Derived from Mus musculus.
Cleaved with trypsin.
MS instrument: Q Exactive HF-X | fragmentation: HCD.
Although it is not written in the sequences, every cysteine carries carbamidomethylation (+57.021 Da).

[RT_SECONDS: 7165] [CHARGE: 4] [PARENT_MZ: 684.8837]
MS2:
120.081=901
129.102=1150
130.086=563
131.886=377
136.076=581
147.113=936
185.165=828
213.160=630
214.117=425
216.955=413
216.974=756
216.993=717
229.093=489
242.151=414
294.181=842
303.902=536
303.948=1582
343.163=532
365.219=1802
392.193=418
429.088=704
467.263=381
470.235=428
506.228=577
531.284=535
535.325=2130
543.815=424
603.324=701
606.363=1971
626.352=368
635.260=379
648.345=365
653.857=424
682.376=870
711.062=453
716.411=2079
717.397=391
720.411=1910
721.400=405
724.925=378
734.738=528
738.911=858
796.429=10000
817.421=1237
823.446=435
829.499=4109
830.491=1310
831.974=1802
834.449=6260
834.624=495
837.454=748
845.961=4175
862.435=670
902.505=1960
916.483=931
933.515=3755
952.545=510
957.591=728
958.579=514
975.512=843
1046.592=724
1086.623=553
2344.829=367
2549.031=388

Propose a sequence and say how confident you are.
ALRDFLLKEYGGLDVLVNNAGIAFK (near certain)

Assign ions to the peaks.
imm F (120.081), y1-H2O (129.102), y1-NH3 (130.086), imm Y (136.076), y1 (147.113), VL-CO internal (185.165), VL internal (213.160), VN internal (214.117), NN internal (229.093), AGI internal (242.151), y2 (294.181), GGLD internal (343.163), y3 (365.219), y9++ (467.263), b14+++ (531.284), y5 (535.325), b9++ (543.815), b5 (603.324), y6 (606.363), b11++ (653.857), b12++ (682.376), b19+++ (711.062), b6 (716.411), y7 (720.411), b20+++ (734.738), b13++ (738.911), b14++ (796.429), y8-NH3 (817.421), b7 (829.499), y8 (834.449), b15-NH3++ (837.454), b15++ (845.961), b16++ (902.505), y9-NH3 (916.483), y9 (933.515), b8 (957.591), y10 (1046.592), b9 (1086.623)

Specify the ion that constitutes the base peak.
That's b14++ at m/z 796.429, in other words the first 14 residues (ALRDFLLKEYGGLD), charge 2+.

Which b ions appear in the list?
b5, b6, b7, b8, b9, b11, b12, b13, b14, b15, b16, b19 and b20.

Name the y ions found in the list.
y1, y2, y3, y5, y6, y7, y8, y9 and y10.

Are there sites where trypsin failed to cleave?
Missed cleavage count: 2; located after R3 and K8.